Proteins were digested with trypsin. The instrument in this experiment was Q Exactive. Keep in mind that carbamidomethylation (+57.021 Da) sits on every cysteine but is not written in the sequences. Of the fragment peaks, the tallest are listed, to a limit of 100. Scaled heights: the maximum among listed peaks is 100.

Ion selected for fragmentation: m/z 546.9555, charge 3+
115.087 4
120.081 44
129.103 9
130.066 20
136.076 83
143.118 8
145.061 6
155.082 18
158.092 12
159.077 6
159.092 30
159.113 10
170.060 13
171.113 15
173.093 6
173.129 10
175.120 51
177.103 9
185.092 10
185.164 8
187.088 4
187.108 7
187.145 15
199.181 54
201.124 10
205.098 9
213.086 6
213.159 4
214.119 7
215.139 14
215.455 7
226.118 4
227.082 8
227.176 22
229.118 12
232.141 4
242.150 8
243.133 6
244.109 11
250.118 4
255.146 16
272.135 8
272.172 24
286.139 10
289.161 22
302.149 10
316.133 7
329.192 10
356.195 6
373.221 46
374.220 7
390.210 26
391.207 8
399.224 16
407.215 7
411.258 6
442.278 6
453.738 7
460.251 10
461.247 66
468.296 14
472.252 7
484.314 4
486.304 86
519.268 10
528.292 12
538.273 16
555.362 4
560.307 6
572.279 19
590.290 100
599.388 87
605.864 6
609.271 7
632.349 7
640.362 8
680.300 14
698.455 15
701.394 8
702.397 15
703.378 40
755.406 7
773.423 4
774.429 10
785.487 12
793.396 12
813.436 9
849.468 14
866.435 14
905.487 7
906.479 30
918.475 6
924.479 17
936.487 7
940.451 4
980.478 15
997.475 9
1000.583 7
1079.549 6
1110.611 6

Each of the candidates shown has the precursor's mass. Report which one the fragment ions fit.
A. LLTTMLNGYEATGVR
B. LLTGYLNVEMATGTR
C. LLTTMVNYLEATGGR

Choice C (LLTTMVNYLEATGGR). Totals of matched b and y ions: 4 for A, 2 for B and 14 for C.

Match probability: 0.99
Fragment annotation:
| m/z | ion |
|---|---|
| 175.12 | y1 +R |
| 232.14 | y2 +G |
| 289.16 | y3 +G |
| 390.21 | y4 +T |
| 461.25 | y5 +A |
| 590.29 | y6 +E |
| 703.38 | y7 +L |
| 866.44 | y8 +Y |
| 980.48 | y9 +N |
| 1079.55 | y10 +V |
| 227.18 | b2 +LL |
| 560.31 | b5 +TTM |
| 773.42 | b7 +VN |
| 936.49 | b8 +Y |
| 158.09 | y1-NH3 |
| 272.14 | y3-NH3 |
| 572.28 | y6-H2O |
| 411.26 | b4-H2O |
| 755.41 | b7-H2O |
| 918.48 | b8-H2O |
| 199.18 | a2 |
| 136.08 | Y immonium |